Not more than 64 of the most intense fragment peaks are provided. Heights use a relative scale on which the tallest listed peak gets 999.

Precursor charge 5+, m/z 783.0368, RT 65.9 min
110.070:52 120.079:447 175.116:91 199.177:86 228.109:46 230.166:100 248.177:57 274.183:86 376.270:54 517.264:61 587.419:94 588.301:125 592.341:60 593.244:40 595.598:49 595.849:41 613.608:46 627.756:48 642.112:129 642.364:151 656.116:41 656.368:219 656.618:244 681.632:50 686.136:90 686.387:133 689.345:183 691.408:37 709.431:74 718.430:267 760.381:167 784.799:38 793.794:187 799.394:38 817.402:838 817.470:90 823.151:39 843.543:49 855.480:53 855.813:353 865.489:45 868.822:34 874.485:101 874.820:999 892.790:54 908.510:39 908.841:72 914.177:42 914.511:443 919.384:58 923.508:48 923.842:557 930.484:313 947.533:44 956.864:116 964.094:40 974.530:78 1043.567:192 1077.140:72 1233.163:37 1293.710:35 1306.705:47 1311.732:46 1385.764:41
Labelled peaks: 175.116 (y1) | 274.183 (y2) | 517.264 (y4) | 588.301 (y5) | 689.345 (y6) | 760.381 (y7) | 817.402 (y8) | 930.484 (y9) | 1043.567 (y10) | 587.419 (b1) | 843.543 (b7++) | 964.094 (b10++) | 1077.140 (b12++) | 718.430 (b12+++) | 793.794 (b14+++) | 817.470 (b15+++) | 855.813 (b16+++) | 1311.732 (b17++) | 874.820 (b17+++) | 923.842 (b18+++) | 956.864 (b19+++) | 799.394 (y8-H2O) | 120.079 (immonium F) | 230.166 (intact tag)
Rank 1: (+229.16)-K(+229.16)PAESK(+229.16)K(+229.16)PSGPEPEADGFVLLGATANEVR [near certain]
Elemental formula: C163[13C]16H292N40[15N]4O52
Explained intensity: 64%
Cleavages seen: 18 of 28
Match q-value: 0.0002
Measured neutral mass: 3910.148 Da
Order taken from the database: P2-K7, P8-G10, P11-E12, P13-E14, N26-E27

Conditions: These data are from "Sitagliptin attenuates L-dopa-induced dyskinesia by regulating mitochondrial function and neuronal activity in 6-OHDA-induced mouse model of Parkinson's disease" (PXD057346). Sample source (organism): Mus musculus. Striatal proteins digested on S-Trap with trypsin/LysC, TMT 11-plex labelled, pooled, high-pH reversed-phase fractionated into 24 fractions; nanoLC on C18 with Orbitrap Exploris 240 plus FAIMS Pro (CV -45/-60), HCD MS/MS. Sample details: run type: fraction series; material: striatum; mixed conditions: vehicle + L-dopa and sitagliptin + L-dopa; fraction: fraction 09. The digestion used trypsin. The mass spectrometer used was Orbitrap Exploris 240, with HCD as the fragmentation method.